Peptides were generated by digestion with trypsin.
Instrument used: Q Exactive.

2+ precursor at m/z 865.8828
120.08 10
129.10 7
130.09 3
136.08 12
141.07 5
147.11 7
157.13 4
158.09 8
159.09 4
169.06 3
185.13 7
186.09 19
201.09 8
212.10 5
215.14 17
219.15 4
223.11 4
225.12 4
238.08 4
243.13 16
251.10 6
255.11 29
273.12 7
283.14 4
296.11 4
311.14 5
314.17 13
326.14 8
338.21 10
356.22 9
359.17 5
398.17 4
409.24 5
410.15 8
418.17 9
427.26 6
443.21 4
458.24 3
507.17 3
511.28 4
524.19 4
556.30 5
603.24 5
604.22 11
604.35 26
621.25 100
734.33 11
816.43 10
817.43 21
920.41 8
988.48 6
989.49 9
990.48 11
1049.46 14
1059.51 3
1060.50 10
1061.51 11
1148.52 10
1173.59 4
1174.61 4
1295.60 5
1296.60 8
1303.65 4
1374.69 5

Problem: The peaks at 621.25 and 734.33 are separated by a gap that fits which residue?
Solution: Observed difference: 113.08. Matching residue: leucine or isoleucine (L/I). Residue mass: 113.08.

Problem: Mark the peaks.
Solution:
147.11  y1 +K
296.11  y2 +C(+45.99)
410.15  y3 +N
524.19  y4 +N
621.25  y5 +P
734.33  y6 +I
920.41  y7 +W
1049.46  y8 +E
1148.52  y9 +V
1295.60  y10 +F
186.09  b2 +NA
273.12  b3 +S
129.10  y1-18
130.09  y1-17
507.17  y4-17
604.22  y5-17
169.06  b2-17
255.11  b3-18
418.17  b4-18
158.09  a2
212.10  int. PN
223.11  int. SY-28
251.10  int. SY
283.14  int. YF-28
311.14  int. YF
326.14  int. PNN
398.17  int. SYF
120.08  immonium F
136.08  immonium Y
159.09  immonium W
1296.60  y10+i

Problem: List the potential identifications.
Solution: NASYFVEWIPNNC(+45.99)K, probability 0.90
Probably mixed in: ELLAELAGDPDPFNVK, 2+, precursor 864.45. Ions: b2 243.13, b3 356.22, b4 427.26, b5 556.30, y5 604.35, y7 816.43, y9 988.48, y10 1059.51